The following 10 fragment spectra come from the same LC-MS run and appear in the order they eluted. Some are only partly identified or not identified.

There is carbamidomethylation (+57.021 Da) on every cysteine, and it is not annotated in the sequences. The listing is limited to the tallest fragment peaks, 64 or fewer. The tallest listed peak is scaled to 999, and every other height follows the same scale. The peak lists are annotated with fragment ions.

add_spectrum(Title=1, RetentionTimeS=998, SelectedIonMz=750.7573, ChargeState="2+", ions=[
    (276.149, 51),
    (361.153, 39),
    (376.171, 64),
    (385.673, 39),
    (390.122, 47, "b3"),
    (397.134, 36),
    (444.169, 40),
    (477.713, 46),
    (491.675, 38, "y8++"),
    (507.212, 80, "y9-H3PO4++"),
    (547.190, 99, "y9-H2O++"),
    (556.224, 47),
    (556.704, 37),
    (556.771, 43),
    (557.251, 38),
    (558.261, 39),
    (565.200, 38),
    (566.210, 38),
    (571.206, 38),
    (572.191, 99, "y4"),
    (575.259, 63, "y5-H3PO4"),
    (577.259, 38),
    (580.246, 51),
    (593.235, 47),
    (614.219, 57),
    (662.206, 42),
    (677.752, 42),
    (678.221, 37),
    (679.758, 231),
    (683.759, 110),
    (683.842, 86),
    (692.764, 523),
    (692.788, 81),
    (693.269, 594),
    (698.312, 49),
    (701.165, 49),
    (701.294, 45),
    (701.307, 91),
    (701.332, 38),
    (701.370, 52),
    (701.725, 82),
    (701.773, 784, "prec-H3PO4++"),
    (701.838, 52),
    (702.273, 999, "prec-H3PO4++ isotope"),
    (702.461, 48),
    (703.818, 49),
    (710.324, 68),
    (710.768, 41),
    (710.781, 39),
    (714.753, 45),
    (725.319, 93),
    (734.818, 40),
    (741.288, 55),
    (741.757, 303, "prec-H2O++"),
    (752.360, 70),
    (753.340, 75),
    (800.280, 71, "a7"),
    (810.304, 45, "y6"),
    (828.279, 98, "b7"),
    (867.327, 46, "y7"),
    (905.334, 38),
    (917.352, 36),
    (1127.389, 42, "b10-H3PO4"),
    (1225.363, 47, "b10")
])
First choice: [Gln->pyro-Glu]-QYDEDGHTS[Phospho]EEK, likely, 75%; else [Gln->pyro-Glu]-QYDEDGHT[Phospho]SEEK, unlikely, 25%
The site of the modification is ambiguous.

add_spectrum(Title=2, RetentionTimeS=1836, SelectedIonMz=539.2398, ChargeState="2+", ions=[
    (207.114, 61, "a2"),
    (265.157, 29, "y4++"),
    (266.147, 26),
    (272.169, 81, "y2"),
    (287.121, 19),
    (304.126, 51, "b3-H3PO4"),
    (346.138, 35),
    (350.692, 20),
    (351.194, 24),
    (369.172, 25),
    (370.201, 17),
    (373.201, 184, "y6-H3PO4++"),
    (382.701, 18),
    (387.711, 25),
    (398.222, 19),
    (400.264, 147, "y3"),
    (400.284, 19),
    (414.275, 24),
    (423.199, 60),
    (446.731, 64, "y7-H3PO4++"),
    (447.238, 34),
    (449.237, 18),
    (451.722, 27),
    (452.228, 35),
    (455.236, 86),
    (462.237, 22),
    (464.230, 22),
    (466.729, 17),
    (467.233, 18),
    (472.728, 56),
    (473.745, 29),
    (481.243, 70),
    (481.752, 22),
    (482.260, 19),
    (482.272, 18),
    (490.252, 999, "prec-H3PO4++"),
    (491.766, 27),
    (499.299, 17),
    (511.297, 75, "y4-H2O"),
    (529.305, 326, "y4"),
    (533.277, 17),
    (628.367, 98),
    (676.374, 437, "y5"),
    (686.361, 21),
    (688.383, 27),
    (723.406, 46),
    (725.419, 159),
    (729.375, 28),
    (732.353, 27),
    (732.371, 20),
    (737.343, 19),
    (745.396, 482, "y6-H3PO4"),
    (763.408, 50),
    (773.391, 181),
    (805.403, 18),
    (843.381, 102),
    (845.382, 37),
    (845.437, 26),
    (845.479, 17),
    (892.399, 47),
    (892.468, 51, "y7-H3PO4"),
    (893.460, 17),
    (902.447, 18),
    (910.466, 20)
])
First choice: SFS[Phospho]FEKPR, confident, 98%
Elemental formula: C46H69N12O16P

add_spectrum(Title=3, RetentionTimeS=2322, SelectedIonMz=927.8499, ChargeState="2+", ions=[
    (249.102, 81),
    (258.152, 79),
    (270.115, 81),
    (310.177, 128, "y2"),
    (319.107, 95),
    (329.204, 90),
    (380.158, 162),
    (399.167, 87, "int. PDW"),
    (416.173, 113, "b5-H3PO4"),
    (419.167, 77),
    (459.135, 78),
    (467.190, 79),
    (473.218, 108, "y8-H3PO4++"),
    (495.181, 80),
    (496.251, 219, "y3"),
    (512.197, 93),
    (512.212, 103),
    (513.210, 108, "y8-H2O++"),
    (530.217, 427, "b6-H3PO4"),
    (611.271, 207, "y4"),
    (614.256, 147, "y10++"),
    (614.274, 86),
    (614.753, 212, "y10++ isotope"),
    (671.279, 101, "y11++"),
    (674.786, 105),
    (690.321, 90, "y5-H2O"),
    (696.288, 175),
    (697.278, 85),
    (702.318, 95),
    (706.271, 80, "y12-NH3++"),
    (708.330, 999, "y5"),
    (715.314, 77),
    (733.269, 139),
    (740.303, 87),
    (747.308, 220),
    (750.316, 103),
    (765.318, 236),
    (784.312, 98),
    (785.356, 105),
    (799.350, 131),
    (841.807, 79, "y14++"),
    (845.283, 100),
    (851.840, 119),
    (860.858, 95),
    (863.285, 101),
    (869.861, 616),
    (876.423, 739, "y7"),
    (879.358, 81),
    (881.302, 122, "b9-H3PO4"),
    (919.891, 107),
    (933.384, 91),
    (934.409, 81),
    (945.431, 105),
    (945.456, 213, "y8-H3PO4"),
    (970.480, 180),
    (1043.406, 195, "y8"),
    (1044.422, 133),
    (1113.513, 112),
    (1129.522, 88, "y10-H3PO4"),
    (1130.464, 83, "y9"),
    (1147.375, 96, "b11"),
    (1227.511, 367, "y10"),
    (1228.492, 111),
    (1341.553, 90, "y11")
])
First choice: ATSS[Phospho]SNPSS[Phospho]PAPDWYK, possible, 50%; else ATS[Phospho]SSNPSS[Phospho]PAPDWYK, unlikely, 20%; else ATSSS[Phospho]NPSS[Phospho]PAPDWYK, unlikely, 15%; else AT[Phospho]SSSNPSS[Phospho]PAPDWYK, unlikely, 5%
The site of the modification is ambiguous.

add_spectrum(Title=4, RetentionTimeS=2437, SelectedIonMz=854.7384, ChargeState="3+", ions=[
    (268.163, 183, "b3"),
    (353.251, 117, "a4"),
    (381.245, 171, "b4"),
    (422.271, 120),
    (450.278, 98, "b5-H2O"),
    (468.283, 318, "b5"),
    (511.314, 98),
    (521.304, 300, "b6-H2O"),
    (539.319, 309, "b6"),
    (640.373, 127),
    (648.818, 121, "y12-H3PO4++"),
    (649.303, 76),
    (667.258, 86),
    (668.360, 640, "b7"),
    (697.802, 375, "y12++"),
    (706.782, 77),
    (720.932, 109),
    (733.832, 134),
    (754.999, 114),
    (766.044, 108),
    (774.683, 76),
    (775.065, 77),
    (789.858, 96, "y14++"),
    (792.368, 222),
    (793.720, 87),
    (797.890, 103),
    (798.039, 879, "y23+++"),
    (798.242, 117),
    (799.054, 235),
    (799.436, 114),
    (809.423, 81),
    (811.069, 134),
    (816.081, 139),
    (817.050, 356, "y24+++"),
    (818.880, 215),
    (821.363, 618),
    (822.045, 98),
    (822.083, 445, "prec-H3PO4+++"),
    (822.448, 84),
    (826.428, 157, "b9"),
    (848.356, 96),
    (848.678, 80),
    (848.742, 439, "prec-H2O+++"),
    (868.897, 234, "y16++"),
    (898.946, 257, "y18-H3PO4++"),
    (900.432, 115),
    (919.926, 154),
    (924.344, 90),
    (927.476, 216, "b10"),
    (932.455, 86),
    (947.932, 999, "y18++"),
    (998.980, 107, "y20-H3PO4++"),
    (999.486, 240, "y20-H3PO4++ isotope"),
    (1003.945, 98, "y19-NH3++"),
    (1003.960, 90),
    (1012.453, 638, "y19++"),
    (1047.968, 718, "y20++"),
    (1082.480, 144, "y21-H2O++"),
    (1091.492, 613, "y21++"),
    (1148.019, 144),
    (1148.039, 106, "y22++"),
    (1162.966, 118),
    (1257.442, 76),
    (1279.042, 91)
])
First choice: LGPLSAEGTTGLAPAGQTSEES[Phospho]RPR, possible, 40%; else LGPLSAEGTTGLAPAGQTS[Phospho]EESRPR, unlikely, 35%; else LGPLSAEGTTGLAPAGQT[Phospho]SEESRPR, unlikely, 15%
The site of the modification is ambiguous.

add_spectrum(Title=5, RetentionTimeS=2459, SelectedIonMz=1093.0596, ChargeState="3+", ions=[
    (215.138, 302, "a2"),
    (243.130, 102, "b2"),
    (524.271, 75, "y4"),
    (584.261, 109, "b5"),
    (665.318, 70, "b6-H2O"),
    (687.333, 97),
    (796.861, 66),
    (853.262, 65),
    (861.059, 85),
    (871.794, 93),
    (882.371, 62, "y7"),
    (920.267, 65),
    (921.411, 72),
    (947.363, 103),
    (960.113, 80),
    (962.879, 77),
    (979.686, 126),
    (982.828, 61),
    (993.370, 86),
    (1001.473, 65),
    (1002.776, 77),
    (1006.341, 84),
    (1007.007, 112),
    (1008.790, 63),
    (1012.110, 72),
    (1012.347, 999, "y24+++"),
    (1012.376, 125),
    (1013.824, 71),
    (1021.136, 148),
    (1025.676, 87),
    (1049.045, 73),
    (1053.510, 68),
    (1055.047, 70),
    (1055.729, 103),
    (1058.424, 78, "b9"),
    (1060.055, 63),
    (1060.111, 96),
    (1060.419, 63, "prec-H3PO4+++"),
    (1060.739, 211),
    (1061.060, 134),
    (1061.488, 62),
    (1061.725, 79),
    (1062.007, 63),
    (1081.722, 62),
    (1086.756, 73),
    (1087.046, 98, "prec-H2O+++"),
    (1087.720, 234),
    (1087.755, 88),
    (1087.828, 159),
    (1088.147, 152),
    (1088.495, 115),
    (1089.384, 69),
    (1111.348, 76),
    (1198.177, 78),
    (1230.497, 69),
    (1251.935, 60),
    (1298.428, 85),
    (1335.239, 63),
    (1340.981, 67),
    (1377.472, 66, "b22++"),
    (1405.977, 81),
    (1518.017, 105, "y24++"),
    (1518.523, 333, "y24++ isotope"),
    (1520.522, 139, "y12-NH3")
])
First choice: EIPEDVDMEEEKES[Phospho]EDS[Phospho]DEENDFTEK, possible, 60%; else anything else, possible, 40%

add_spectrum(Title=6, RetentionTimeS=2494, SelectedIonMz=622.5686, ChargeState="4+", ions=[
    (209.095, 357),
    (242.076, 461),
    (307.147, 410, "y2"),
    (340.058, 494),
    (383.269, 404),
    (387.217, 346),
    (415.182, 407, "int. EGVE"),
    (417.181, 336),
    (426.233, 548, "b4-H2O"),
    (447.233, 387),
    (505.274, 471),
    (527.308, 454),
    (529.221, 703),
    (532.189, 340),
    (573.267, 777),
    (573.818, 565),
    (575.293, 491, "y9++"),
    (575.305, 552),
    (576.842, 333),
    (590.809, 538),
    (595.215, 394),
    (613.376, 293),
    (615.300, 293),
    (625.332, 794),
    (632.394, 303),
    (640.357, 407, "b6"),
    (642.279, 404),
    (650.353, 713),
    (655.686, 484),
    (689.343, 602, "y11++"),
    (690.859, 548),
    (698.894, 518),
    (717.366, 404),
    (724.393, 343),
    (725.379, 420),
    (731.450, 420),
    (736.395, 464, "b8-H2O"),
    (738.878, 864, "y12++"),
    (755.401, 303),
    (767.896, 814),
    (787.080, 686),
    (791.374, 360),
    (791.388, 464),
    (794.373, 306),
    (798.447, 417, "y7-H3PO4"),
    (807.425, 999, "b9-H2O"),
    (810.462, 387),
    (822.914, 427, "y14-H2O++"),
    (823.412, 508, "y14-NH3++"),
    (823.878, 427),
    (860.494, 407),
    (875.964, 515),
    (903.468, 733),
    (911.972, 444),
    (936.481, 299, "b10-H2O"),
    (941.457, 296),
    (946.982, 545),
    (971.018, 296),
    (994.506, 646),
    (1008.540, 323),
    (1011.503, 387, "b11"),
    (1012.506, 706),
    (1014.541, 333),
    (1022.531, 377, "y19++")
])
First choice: EVSKPVGGAEGVEVPRS[Phospho]PVLLCK, probable, 90%
Elemental formula: C105H180N29O36PS

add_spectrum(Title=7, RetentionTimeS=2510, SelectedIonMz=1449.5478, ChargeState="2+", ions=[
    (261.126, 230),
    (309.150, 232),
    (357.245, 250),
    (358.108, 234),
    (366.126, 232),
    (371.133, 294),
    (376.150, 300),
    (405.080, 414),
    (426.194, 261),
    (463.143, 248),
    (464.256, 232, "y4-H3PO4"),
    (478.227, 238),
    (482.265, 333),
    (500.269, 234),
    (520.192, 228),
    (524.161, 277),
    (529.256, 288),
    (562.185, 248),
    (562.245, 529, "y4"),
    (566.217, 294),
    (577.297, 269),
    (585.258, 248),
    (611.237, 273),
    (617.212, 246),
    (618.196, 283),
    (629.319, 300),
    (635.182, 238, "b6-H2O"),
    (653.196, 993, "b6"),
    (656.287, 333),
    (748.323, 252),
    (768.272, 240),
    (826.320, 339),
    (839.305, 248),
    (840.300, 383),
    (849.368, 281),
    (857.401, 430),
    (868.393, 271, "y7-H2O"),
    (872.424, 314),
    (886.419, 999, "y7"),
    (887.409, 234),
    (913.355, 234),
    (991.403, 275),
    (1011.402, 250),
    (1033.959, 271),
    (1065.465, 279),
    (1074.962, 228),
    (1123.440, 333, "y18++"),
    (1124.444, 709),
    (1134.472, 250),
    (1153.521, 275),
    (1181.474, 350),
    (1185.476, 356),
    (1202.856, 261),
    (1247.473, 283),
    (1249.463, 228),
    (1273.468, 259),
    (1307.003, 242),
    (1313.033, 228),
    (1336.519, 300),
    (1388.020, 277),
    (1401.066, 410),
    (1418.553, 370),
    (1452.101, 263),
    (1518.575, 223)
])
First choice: DGDSYDPYDFSDTEEEM[Oxidation]PQVHT[Phospho]PK, possible, 60%; else anything else, possible, 40%

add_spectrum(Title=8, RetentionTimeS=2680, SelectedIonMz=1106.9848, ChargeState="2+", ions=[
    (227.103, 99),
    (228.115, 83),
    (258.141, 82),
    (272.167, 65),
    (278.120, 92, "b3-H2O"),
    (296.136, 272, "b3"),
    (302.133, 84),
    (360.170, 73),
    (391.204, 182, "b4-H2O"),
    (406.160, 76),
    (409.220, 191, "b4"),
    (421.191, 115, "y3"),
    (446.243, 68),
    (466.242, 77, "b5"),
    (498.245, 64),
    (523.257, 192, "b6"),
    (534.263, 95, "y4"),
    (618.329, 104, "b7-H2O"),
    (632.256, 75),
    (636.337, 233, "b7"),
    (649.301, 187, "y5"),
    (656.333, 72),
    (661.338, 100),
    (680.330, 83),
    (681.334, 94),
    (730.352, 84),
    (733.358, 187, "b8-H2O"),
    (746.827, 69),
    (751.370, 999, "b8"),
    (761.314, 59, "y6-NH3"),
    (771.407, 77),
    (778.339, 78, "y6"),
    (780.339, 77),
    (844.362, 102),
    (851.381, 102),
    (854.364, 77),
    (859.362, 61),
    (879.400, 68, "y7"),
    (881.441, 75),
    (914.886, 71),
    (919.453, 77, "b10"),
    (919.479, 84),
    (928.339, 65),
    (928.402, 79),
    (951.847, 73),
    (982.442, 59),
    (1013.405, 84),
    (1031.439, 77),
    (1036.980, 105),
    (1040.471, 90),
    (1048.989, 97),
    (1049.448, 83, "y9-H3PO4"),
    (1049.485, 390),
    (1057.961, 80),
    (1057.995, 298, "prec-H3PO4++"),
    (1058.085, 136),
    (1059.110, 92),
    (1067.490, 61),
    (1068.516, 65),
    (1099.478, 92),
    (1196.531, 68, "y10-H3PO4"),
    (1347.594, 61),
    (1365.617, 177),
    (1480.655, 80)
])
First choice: AHSLGGLDPAFTS[Phospho]TEDLNCK, possible, 55%; else AHSLGGLDPAFT[Phospho]STEDLNCK, unlikely, 35%; else AHSLGGLDPAFTST[Phospho]EDLNCK, unlikely, 5%
The site of the modification is ambiguous.

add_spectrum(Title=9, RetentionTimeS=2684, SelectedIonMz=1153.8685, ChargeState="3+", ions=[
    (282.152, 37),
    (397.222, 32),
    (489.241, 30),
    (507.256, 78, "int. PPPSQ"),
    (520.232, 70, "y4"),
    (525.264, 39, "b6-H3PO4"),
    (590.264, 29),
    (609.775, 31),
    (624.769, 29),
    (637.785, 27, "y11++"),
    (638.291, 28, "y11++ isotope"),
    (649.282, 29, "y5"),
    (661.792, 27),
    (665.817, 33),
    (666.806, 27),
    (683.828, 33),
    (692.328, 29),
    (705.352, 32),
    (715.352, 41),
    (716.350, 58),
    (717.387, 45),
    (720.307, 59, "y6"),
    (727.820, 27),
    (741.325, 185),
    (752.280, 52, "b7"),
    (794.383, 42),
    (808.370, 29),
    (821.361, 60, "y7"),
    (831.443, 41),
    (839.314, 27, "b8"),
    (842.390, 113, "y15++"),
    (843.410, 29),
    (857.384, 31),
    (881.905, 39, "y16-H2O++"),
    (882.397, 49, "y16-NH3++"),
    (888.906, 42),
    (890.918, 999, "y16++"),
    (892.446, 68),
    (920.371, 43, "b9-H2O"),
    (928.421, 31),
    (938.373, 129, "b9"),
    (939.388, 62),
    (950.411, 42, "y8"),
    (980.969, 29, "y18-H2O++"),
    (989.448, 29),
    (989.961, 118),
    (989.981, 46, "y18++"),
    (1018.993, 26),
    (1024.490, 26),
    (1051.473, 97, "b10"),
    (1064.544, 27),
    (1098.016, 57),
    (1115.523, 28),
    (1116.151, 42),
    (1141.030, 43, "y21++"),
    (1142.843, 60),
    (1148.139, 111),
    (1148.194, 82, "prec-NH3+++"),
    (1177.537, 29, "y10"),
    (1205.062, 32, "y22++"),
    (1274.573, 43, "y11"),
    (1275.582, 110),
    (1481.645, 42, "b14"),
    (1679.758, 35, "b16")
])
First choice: APVS[Phospho]STESVIQSNTPTPPPSQPLNETAEEESR, possible, 45%; else APVSS[Phospho]TESVIQSNTPTPPPSQPLNETAEEESR, possible, 45%; else APVSST[Phospho]ESVIQSNTPTPPPSQPLNETAEEESR, unlikely, 10%
The site of the modification is ambiguous.

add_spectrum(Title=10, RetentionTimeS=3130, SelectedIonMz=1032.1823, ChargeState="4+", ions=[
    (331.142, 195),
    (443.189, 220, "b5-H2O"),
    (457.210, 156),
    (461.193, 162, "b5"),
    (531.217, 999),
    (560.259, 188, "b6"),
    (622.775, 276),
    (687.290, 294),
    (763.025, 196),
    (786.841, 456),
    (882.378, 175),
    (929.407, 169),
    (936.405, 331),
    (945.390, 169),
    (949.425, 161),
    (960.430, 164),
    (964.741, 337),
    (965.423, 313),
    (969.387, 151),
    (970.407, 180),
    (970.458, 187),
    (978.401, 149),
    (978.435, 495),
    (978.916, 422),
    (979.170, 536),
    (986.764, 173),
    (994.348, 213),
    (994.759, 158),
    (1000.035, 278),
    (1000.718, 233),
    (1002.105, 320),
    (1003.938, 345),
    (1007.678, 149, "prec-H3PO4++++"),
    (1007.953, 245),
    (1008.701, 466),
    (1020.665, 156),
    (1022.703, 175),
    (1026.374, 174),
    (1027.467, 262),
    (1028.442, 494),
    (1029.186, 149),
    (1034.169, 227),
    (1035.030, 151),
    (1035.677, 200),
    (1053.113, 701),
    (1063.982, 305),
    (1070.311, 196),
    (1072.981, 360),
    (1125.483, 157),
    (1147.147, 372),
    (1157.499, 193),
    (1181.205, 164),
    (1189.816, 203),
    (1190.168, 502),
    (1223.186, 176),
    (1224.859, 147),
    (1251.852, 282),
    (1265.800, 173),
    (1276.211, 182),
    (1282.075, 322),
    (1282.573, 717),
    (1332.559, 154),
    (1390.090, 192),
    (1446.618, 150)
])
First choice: SQSASVESIPEVLEECTSPADHSDSASVHDMDY[Phospho]VNPR, possible, 45%; else anything else, possible, 55%

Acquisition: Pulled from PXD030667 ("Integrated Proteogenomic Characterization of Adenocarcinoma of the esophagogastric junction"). This sample is of Homo sapiens origin. The protease here was trypsin. Data were collected on autoflex.